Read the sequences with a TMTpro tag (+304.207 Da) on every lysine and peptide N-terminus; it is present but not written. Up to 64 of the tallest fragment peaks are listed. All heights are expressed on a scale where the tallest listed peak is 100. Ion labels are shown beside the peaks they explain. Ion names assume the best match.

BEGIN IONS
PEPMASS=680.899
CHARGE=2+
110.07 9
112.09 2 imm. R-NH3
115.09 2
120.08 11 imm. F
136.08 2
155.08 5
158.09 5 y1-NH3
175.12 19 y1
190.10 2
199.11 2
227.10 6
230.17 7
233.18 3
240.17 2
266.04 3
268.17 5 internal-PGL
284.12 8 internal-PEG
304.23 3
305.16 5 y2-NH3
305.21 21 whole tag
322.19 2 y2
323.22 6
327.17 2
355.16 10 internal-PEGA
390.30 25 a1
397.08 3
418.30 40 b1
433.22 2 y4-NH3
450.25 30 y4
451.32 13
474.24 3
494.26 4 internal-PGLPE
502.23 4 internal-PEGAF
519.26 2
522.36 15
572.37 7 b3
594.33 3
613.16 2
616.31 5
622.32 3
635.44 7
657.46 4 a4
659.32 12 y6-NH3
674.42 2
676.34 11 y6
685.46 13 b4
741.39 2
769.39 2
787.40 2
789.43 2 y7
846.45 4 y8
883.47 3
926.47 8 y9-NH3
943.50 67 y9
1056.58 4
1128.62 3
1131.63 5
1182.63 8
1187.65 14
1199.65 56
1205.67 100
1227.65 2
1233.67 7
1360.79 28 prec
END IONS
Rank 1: LPGLPEGAFR
Estimated confidence: 99%
Chemical formula: C57[13C]7H102N14[15N]2O16
Calculated mass: 1359.7835 Da
Matched intensity: 52%
Bonds covered: 7 of 9
Source protein: Immunoglobulin superfamily containing leucine-rich repeat protein (ISLR, O14498)
Residues: 62-71
Protein's organism: Homo sapiens
Neutral mass: 1359.783 Da
Order not fixed by the main ion series: P5-E6, G7-A8

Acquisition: Taxon: Homo sapiens. Digestion protease: trypsin. The instrument used was Q Exactive HF-X. Processing: isotope clusters collapsed and converted to charge 1; other peaks left as measured.